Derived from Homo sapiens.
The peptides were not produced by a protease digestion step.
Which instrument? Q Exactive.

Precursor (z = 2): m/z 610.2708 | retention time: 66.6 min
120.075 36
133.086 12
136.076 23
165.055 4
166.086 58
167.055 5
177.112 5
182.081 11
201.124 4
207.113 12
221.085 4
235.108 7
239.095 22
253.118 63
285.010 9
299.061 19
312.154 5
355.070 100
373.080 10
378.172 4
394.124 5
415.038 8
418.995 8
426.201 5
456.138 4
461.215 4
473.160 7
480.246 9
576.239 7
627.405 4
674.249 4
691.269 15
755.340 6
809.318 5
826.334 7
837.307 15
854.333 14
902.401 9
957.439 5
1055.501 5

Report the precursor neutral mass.
With 1.00728 as the proton mass, (m/z − 1.00728) × 2 = 1218.527 Da.

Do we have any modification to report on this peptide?
No, none to report.

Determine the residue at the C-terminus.
Phenylalanine, symbol F.

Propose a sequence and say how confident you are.
FANQDDYISF (99%)

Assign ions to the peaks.
136.076: imm Y; 166.086: y1; 235.108: y2-H2O; 253.118: y2; 394.124: int. DDY; 461.215: b4; 473.160: int. NQDD; 576.239: b5; 674.249: b6-NH3; 691.269: b6; 826.334: a7; 837.307: b7-NH3; 854.333: b7

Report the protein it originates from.
U3 small nucleolar ribonucleoprotein protein IMP4 (IMP4, Q96G21), residues 220 to 229.

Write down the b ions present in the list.
b4, b5, b6 and b7.

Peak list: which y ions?
y1 and y2.

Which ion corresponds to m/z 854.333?
That's b7 at m/z 854.333, in other words the first 7 residues (FANQDDY), charge 1+.